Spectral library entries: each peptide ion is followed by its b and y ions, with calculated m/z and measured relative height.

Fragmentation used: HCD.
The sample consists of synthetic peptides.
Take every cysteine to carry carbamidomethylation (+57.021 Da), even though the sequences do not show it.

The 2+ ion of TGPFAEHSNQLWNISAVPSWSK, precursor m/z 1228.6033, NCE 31
[234.145, 0.037] [y2] [420.224, 0.093] [y3] [507.256, 0.037] [y4] [604.309, 1.000] [y5]
[703.377, 0.074] [y6] [740.336, 0.074] [b7] [741.842, 0.037] [b13^2+] [774.414, 0.037] [y7]
[798.384, 0.037] [b14^2+] [827.368, 0.037] [b8] [861.446, 0.130] [y8] [877.418, 0.019] [b16^2+]
[927.468, 0.037] [y16^2+] [941.411, 0.037] [b9] [974.531, 0.037] [y9] [1069.470, 0.074] [b10]
[1088.573, 0.056] [y10] [1149.569, 0.019] [y20^2+] [1182.554, 0.130] [b11] [1274.653, 0.037] [y11]
[1368.633, 0.056] [b12] [1482.676, 0.056] [b13] [1595.760, 0.074] [b14] [1716.870, 0.037] [y15]
[1753.829, 0.056] [b16] [1852.898, 0.148] [b17]

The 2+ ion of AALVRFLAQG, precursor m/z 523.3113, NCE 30
[143.081, 0.250] [b2] [204.098, 0.300] [y2] [256.166, 0.230] [b3] [275.135, 0.150] [y3]
[355.234, 0.020] [b4] [386.247, 0.090] [b7^2+] [421.766, 0.060] [b8^2+] [452.274, 0.030] [y8^2+]
[485.795, 0.020] [b9^2+] [511.335, 0.150] [b5] [658.404, 0.160] [b6] [691.389, 0.210] [y6]
[771.488, 0.690] [b7] [790.457, 0.300] [y7] [842.525, 1.000] [b8] [903.541, 0.280] [y8]
[974.578, 0.020] [y9]

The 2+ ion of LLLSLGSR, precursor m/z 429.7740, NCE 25
[227.175, 0.390] [b2] [316.690, 0.050] [y6^2+] [319.172, 0.100] [y3] [340.259, 0.030] [b3]
[373.232, 0.010] [y7^2+] [427.292, 0.020] [b4] [432.257, 0.100] [y4] [519.289, 0.410] [y5]
[632.373, 1.000] [y6] [745.457, 0.100] [y7]

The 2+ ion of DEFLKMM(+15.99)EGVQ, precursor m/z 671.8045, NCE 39
[147.076, 1.000] [y1] [245.077, 0.620] [b2] [246.145, 0.080] [y2] [303.166, 0.010] [y3]
[392.145, 0.290] [b3] [505.229, 0.060] [b4] [633.324, 0.020] [b5] [764.365, 0.050] [b6]
[838.380, 0.020] [y7] [911.400, 0.020] [b7]

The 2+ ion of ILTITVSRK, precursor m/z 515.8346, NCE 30
[147.113, 0.170] [y1] [227.175, 0.410] [b2] [295.685, 0.020] [y5^2+] [303.214, 0.020] [y2]
[328.223, 0.170] [b3] [352.227, 0.040] [y6^2+] [390.246, 0.080] [y3] [402.751, 0.370] [y7^2+]
[459.293, 0.180] [y8^2+] [489.314, 0.180] [y4] [590.362, 0.620] [y5] [703.446, 0.330] [y6]
[804.494, 1.000] [y7] [917.578, 0.090] [y8]

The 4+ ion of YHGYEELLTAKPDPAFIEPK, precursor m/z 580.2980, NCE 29
[147.113, 0.220] [y1] [187.108, 0.060] [y3^2+] [244.166, 0.870] [y2] [301.130, 0.360] [b2]
[317.184, 0.090] [y5^2+] [358.151, 0.120] [b3] [373.208, 0.100] [y3] [390.153, 0.050] [b6^2+]
[401.229, 0.070] [y7^2+] [446.695, 0.110] [b7^2+] [486.292, 0.270] [y4] [507.269, 0.100] [y9^2+]
[521.214, 0.090] [b4] [571.316, 0.250] [y10^2+] [606.835, 0.120] [y11^2+] [633.361, 0.730] [y5]
[650.257, 0.310] [b5] [654.347, 0.070] [y17^3+] [657.359, 0.930] [y12^2+] [701.854, 0.030] [b12^2+]
[704.398, 0.090] [y6] [713.901, 0.670] [y13^2+] [759.367, 0.640] [b13^2+] [779.299, 1.000] [b6]
[801.451, 0.360] [y7] [807.894, 0.050] [b14^2+] [843.412, 0.140] [b15^2+] [892.384, 0.750] [b7]
[916.477, 0.070] [y8] [1005.468, 0.120] [b8] [1013.530, 0.710] [y9] [1141.625, 0.030] [y10]
[1177.552, 0.060] [b10]

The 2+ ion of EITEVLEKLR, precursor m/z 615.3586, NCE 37
[175.119, 0.700] [y1] [288.203, 0.150] [y2] [344.182, 0.060] [b3] [379.250, 0.120] [y6^2+]
[416.298, 0.310] [y3] [473.224, 0.060] [b4] [494.295, 0.180] [y8^2+] [545.341, 0.390] [y4]
[658.425, 0.900] [y5] [757.493, 0.650] [y6] [886.536, 0.380] [y7] [987.583, 1.000] [y8]

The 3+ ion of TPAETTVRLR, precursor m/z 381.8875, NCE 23
[199.108, 0.068] [b2] [373.238, 0.091] [y6^2+] [437.759, 0.205] [y7^2+] [473.277, 1.000] [y8^2+]
[521.804, 0.659] [y9^2+]

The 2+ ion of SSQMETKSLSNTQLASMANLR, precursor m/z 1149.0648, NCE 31
[175.119, 0.308] [y1] [303.130, 0.308] [b3] [402.246, 0.077] [y3] [434.170, 0.154] [b4]
[473.283, 0.154] [y4] [563.213, 0.154] [b5] [664.261, 0.154] [b6] [691.356, 0.615] [y6]
[762.393, 0.539] [y7] [792.356, 0.077] [b7] [817.438, 0.077] [y15^2+] [867.962, 0.539] [y16^2+]
[875.477, 0.385] [y8] [879.388, 0.385] [b8] [932.483, 0.077] [y17^2+] [992.472, 0.308] [b9]
[998.004, 0.308] [y18^2+] [1003.535, 0.308] [y9] [1079.504, 0.154] [b10] [1104.583, 0.308] [y10]
[1218.626, 0.461] [y11] [1305.658, 1.000] [y12] [1418.742, 0.539] [y13] [1505.774, 0.923] [y14]

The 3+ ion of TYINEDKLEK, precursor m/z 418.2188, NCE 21
[147.113, 0.030] [y1] [265.118, 0.120] [b2] [316.684, 0.030] [y5^2+] [389.239, 0.010] [y3]
[438.227, 0.150] [y7^2+] [494.769, 1.000] [y8^2+] [517.334, 0.010] [y4] [576.301, 0.320] [y9^2+]
[632.361, 0.020] [y5] [761.404, 0.040] [y6] [875.447, 0.080] [y7]

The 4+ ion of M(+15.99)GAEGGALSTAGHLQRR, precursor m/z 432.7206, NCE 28
[175.119, 0.030] [y1] [205.064, 0.020] [b2] [276.101, 0.020] [b3] [342.525, 0.030] [y9^3+]
[355.214, 0.010] [y5^2+] [383.725, 0.070] [y6^2+] [405.144, 0.020] [b4] [419.244, 0.190] [y7^2+]
[462.165, 0.010] [b5] [469.768, 0.300] [y8^2+] [513.284, 1.000] [y9^2+] [519.187, 0.070] [b6]
[569.826, 0.160] [y10^2+] [590.224, 0.130] [b7] [662.366, 0.020] [y13^2+] [703.308, 0.020] [b8]

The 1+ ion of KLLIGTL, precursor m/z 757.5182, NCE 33
[233.150, 0.150] [y2] [242.186, 0.170] [b2] [290.171, 0.160] [y3] [355.270, 1.000] [b3]
[468.354, 0.990] [b4] [516.339, 0.260] [y5] [525.376, 0.250] [b5] [626.424, 0.390] [b6]